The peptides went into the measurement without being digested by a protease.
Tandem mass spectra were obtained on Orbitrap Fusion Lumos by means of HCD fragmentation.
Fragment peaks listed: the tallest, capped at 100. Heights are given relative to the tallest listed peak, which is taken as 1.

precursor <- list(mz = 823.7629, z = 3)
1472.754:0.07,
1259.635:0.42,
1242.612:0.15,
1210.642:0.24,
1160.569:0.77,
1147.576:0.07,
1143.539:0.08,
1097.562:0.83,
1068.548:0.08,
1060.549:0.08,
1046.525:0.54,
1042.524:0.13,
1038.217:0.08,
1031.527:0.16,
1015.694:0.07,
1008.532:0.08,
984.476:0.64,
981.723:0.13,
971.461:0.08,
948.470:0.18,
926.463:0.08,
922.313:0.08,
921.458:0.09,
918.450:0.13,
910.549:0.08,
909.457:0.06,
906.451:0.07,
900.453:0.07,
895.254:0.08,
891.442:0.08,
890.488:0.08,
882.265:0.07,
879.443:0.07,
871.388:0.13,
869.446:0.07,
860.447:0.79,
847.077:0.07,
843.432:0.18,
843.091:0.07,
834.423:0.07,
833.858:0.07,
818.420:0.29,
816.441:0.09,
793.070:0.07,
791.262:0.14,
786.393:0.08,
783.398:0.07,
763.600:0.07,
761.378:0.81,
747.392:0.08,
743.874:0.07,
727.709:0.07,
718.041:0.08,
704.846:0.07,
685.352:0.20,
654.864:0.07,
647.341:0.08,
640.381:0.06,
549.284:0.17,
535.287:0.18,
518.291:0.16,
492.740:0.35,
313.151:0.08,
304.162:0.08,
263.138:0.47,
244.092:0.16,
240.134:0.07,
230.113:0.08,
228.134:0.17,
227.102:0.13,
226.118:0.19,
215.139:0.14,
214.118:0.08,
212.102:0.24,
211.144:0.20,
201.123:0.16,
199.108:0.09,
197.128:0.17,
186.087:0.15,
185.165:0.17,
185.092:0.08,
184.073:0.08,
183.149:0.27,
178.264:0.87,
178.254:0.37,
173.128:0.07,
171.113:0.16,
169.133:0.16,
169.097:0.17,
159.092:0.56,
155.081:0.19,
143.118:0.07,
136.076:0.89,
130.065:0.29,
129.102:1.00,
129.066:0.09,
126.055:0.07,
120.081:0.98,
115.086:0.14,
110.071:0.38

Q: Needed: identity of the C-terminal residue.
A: The residue is glutamate (E).

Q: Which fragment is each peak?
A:
mz,ion
304.162,y2
518.291,y4
647.341,y5
761.378,y6
860.447,y7
1046.525,y8
1160.569,y9
1259.635,y10
171.113,b2
228.134,b3
640.381,b7
869.446,b9
984.476,b10
492.740,b10²⁺
1097.562,b11
549.284,b11²⁺
1210.642,b12
1143.539,y9-NH3
1242.612,y10-NH3
906.451,y15-H2O²⁺
143.118,a2
159.092,W immonium

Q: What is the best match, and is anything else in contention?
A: IGGGQKVNDDIIVNWVNETLRE, secure

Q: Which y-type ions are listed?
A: y2, y4, y5, y6, y7, y8, y9 and y10.

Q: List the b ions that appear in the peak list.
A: b2, b3, b7, b9, b10, b11 and b12.